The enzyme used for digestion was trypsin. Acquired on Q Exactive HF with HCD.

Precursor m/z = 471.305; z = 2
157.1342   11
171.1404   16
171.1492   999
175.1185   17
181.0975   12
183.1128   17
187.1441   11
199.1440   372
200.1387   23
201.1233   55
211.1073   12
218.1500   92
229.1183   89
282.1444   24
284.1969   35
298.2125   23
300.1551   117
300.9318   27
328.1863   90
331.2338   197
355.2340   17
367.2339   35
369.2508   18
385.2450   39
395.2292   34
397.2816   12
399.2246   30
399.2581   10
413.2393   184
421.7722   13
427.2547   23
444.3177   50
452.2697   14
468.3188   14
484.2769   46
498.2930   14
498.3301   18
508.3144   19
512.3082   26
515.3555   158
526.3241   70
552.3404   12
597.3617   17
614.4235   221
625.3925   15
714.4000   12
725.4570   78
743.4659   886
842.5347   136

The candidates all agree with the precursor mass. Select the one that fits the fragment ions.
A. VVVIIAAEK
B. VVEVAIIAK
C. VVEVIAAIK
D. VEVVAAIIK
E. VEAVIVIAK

Option B. Matched fragment ions of the b and y series: 5 for A, 12 for B, 9 for C, 9 for D and 8 for E.

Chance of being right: 99%
Explained peaks: 218.1500 [y2+] | 331.2338 [y3+] | 444.3177 [y4+] | 515.3555 [y5+] | 614.4235 [y6+] | 743.4659 [y7+] | 842.5347 [y8+] | 421.7722 [y8++] | 199.1440 [b2+] | 328.1863 [b3+] | 427.2547 [b4+] | 498.2930 [b5+] | 200.1387 [y2-H2O+] | 201.1233 [y2-NH3+] | 498.3301 [y5-NH3+] | 725.4570 [y7-H2O+] | 171.1492 [a2+] | 399.2581 [a4+] | 211.1073 [int(VE-H2O)] | 229.1183 [int(VE)] | 282.1444 [int(EVA-H2O)] | 284.1969 [int(VAI)] | 298.2125 [int(AII)] | 300.1551 [int(EVA)] | 369.2508 [int(AIIA)] | 397.2816 [int(VAII)] | 399.2246 [int(VEVA)] | 413.2393 [int(EVAI)]